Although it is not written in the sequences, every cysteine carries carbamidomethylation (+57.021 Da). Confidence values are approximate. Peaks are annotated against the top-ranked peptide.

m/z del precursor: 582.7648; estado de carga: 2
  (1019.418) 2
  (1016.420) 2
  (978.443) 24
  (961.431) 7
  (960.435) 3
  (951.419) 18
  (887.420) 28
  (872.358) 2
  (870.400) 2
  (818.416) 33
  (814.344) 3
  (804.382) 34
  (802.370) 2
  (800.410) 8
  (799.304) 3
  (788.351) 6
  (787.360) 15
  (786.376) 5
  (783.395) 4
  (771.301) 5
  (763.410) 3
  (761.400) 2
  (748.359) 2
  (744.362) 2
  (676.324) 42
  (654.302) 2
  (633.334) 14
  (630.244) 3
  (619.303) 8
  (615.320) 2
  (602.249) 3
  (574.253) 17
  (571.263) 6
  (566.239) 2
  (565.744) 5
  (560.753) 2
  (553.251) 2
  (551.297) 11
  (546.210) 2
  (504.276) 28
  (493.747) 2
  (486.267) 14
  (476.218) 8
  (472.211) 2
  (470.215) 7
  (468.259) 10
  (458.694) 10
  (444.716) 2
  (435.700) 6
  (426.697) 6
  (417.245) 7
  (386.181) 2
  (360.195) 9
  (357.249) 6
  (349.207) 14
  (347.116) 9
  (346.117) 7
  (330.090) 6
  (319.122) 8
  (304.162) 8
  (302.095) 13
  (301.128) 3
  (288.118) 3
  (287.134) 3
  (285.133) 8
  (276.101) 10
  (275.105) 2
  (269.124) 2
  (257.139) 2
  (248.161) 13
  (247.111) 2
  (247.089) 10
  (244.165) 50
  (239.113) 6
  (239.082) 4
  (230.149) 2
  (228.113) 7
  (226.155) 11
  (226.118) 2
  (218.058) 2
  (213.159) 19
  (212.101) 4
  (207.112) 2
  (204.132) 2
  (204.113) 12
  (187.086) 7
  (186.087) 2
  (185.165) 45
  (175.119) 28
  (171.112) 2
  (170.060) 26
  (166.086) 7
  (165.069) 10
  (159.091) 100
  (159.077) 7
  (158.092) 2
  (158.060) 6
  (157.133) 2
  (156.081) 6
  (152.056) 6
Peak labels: 248.161 -> y2, 349.207 -> y3, 486.267 -> y4, 633.334 -> y5, 761.400 -> y6, 818.416 -> y7, 978.443 -> y8, 347.116 -> b2, 230.149 -> y2-H2O, 468.259 -> y4-H2O, 615.320 -> y5-H2O, 744.362 -> y6-NH3, 800.410 -> y7-H2O, 960.435 -> y8-H2O, 799.304 -> b6-NH3, 319.122 -> a2, 574.253 -> precursor-NH3^2, 346.117 -> int CGQ, 386.181 -> int FHT, 470.215 -> int GQFH, 159.091 -> W immonium
Proposed sequence: WCGQFHTTK
Estimated confidence: high, 99%
Formula: C52H73N15O14S
Theoretical neutral mass: 1163.5182 Da
Precursor error: -2.7 ppm
Explained intensity: 31%
Cleavages seen: 7 of 8
Protein's organism: Ruegeria pomeroyi
Probably mixed in: LVM(+15.99)QGDSLER (2+, m/z 582.29): 175.119 -> y1, 213.159 -> b2, 304.162 -> y2, 360.195 -> b3, 417.245 -> y3, 504.276 -> y4, 619.303 -> y5, 676.324 -> y6, 804.382 -> y7, 951.419 -> y8

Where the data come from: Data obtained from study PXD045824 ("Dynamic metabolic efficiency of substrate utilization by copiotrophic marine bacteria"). Species in the dataset: Alteromonas macleodii and Ruegeria pomeroyi DSS-3. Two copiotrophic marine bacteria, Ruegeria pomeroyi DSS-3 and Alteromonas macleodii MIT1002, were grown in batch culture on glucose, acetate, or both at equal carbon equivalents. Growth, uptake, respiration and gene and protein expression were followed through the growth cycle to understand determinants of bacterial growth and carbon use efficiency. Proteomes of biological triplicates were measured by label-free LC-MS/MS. The sample: strain: DSS-3; material: cells; medium: glucose + acetate. The sample was digested using trypsin. The data come from Orbitrap Fusion.